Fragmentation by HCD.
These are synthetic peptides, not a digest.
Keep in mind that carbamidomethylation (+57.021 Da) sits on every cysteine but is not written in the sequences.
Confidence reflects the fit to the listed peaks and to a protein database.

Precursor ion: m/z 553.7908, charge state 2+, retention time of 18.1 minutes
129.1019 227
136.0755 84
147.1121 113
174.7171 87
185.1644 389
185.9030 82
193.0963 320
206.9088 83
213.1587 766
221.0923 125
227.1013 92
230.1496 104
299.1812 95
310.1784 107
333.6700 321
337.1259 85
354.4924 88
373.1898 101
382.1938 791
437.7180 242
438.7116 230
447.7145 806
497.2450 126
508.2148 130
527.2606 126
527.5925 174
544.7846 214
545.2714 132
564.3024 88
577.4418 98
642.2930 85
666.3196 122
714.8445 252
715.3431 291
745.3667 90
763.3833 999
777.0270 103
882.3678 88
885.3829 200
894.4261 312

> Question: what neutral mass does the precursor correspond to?
By the relation M = (m/z − 1.00728) × 2, M is 1105.567 Da.

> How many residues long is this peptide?
Length: 10 residues.

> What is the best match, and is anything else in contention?
LVMPHSSAHK (confidence 99%)

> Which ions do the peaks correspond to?
129.1019 (y1-H2O); 147.1121 (y1); 185.1644 (a2); 213.1587 (b2); 333.6700 (y6++); 373.1898 (y7-H2O++); 382.1938 (y7++); 438.7116 (y8-H2O++); 447.7145 (y8++); 497.2450 (y9++); 544.7846 (prec-H2O++); 545.2714 (prec-NH3++); 666.3196 (y6); 745.3667 (y7-H2O); 763.3833 (y7); 894.4261 (y8)

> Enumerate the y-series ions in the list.
y1, y6, y7, y8 and y9.

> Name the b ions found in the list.
b2.